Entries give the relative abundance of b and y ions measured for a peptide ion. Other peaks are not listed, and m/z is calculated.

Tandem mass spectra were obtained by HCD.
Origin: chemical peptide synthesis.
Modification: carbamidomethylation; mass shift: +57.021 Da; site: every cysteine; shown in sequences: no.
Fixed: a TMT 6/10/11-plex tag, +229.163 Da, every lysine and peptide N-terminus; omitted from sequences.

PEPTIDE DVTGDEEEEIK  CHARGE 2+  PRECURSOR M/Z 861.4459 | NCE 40
345.197|100 <b1>
376.276|55 <y1>
444.266|31 <b2>
489.360|26 <y2>
545.313|16 <b3>
602.335|6 <b4>
618.402|13 <y3>
717.362|39 <b5>
747.445|9 <y4>
846.404|12 <b6>
876.488|5 <y5>
975.447|10 <b7>
1005.530|7 <y6>
1104.489|11 <b8>
1120.557|2 <y7>
1177.579|4 <y8>
1233.532|12 <b9>
1278.626|4 <y9>
1346.616|2 <b10>
1377.695|2 <y10>

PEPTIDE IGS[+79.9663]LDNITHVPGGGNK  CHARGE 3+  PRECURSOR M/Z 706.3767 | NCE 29
343.254|3 <b1>
376.276|2 <y1>
379.722|19 <y6++>
429.256|4 <y7++>
497.785|4 <y8++>
547.340|1 <y3>
548.309|2 <y9++>
604.362|2 <y4>
630.813|56 <b9++>
661.383|5 <y5>
661.873|2 <y11++>
680.358|59 <b4>
758.436|100 <y6>
775.928|1 <y13++>
795.385|2 <b5>
857.504|4 <y7>
909.428|1 <b6>
1022.512|2 <b7>
1123.560|1 <b8>

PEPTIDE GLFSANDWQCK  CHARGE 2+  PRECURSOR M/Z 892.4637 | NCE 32
287.192|37 <b1>
376.276|45 <y1>
400.276|56 <b2>
536.306|56 <y2>
547.344|43 <b3>
634.376|32 <b4>
664.365|32 <y3>
705.413|20 <b5>
819.456|19 <b6>
850.444|87 <y4>
934.483|100 <b7>
965.471|21 <y5>
1079.514|17 <y6>
1120.562|16 <b8>
1150.551|14 <y7>
1237.583|24 <y8>
1248.621|15 <b9>
1384.652|17 <y9>
1408.652|7 <b10>
1497.736|4 <y10>

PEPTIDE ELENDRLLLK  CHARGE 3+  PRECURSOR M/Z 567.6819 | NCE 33
245.184|2 <y2++>
359.213|14 <b1>
376.276|52 <y1>
436.318|100 <y5++>
472.297|12 <b2>
489.360|49 <y2>
493.759|52 <b6++>
493.832|4 <y6++>
550.301|6 <b7++>
550.853|37 <y7++>
601.339|26 <b3>
602.444|29 <y3>
606.843|8 <b8++>
615.374|5 <y8++>
663.385|10 <b9++>
671.916|19 <y9++>
715.382|6 <b4>
715.528|22 <y4>
830.409|25 <b5>

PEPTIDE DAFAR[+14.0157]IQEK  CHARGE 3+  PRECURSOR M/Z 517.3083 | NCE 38
345.197|41 <b1>
376.276|60 <y1>
402.732|22 <b5++>
416.234|40 <b2>
494.311|9 <y6++>
505.318|66 <y2>
523.303|9 <b7++>
563.303|64 <b3>
567.845|7 <y7++>
587.825|13 <b8++>
603.364|100 <y8++>
633.377|74 <y3>
634.340|50 <b4>
746.461|42 <y4>

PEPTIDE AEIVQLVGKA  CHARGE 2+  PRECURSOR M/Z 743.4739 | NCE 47
301.207|32 <b1>
430.250|100 <b2>
447.313|7 <y2>
504.334|22 <y3>
543.334|46 <b3>
603.403|13 <y4>
642.402|32 <b4>
716.487|8 <y5>
770.461|33 <b5>
844.545|3 <y6>
883.545|7 <b6>

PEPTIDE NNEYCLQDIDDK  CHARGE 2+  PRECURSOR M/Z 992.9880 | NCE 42
344.213|50 <b1>
376.276|100 <y1>
458.256|38 <b2>
491.303|45 <y2>
587.299|76 <b3>
606.330|15 <y3>
719.414|16 <y4>
750.362|27 <b4>
834.441|6 <y5>
910.393|25 <b5>
962.499|3 <y6>
1023.477|8 <b6>
1075.583|3 <y7>
1151.535|3 <b7>
1235.614|2 <y8>
1266.562|9 <b8>

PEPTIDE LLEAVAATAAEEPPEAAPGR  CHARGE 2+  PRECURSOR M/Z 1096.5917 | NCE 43
175.119|16 <y1>
329.193|39 <y3>
343.254|84 <b1>
400.230|14 <y4>
456.338|44 <b2>
471.267|41 <y5>
585.381|91 <b3>
600.310|5 <y6>
656.418|77 <b4>
697.363|6 <y7>
755.486|39 <b5>
794.416|100 <y8>
826.524|31 <b6>
897.561|14 <b7>
923.458|8 <y9>
998.608|5 <b8>
1123.538|6 <y11>
1194.575|4 <y12>
1366.660|5 <y14>
1437.697|11 <y15>